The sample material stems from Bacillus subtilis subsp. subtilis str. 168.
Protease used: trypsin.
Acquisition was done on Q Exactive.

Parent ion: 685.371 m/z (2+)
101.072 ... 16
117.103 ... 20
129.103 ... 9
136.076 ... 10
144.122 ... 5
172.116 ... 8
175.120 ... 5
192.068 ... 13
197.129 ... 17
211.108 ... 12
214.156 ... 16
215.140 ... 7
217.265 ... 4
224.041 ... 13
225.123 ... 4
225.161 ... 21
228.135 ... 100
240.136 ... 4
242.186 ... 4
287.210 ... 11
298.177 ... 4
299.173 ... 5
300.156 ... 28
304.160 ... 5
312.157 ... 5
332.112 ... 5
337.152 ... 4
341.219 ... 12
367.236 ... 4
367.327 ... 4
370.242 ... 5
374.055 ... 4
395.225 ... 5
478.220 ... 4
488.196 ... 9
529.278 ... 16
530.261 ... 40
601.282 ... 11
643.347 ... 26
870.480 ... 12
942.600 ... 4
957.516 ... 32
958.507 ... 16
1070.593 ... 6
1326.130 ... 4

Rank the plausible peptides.
GIEISNLLPEQ[Deamidated]R
Confidence: 98%

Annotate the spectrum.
{"y1": 175.12, "y2": 304.16, "y4": 530.26, "y5": 643.35, "y7": 870.48, "y8": 957.52, "y9": 1070.59, "b3": 300.16, "b4-H2O": 395.23, "internal-NLL": 341.22}

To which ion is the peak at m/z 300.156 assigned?
For m/z 300.156, the assignment is b3: the first 3 residues (GIE), charge 1+.

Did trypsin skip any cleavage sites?
None were missed.

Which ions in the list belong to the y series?
y1, y2, y4, y5, y7, y8 and y9.

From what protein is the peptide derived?
Pyridoxal 5'-phosphate synthase subunit PdxS (pdxS, P37527), residues 277 to 288.